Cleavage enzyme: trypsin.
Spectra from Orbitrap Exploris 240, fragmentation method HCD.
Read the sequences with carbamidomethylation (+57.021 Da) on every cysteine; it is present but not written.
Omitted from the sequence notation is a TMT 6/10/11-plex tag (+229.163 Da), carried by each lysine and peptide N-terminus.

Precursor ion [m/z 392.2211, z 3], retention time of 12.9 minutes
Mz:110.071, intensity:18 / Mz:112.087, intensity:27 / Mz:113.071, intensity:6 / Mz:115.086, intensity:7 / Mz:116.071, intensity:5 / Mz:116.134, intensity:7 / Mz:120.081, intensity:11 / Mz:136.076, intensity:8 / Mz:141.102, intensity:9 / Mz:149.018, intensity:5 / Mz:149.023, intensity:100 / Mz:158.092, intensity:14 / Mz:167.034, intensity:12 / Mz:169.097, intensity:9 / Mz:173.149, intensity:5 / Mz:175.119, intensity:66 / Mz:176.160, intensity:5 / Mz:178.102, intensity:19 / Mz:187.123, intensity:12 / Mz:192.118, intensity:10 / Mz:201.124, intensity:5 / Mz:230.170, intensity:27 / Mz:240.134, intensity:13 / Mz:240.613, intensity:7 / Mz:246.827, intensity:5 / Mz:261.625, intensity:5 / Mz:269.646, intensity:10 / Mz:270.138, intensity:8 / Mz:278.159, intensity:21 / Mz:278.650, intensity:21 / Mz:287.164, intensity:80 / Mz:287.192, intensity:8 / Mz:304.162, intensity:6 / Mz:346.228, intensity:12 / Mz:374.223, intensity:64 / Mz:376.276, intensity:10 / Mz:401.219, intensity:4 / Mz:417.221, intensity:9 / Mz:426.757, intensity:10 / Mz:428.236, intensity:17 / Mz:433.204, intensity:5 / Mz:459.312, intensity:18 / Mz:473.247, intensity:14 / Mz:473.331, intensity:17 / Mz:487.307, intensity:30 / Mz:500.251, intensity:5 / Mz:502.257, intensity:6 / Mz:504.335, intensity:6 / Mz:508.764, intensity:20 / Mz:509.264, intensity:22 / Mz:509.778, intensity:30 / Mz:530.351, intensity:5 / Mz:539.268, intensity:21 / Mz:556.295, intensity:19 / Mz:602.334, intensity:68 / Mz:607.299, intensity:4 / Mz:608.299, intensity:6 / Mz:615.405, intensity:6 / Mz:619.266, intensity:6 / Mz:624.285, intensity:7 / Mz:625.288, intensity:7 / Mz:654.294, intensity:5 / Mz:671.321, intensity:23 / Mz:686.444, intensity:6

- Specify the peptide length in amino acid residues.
  Peptide length = 8 residues.

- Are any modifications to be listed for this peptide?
  No, there is none to report.

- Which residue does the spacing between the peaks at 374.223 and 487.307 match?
  The residue mass of leucine or isoleucine (L/I) is 113.084, which matches the gap of 113.084.

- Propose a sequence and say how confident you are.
  GSLDQNRR - 0.98

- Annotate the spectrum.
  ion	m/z
immonium R-NH3	112.087
y1-NH3	158.092
y1	175.119
internal-SL	201.124
cleaved tag	230.170
y4-NH3++	278.650
y4++	287.164
b1	287.192
a2	346.228
b2	374.223
y6++	401.219
y3-NH3	428.236
a3	459.312
b3	487.307
y4-NH3	556.295
b4	602.334
y5-NH3	671.321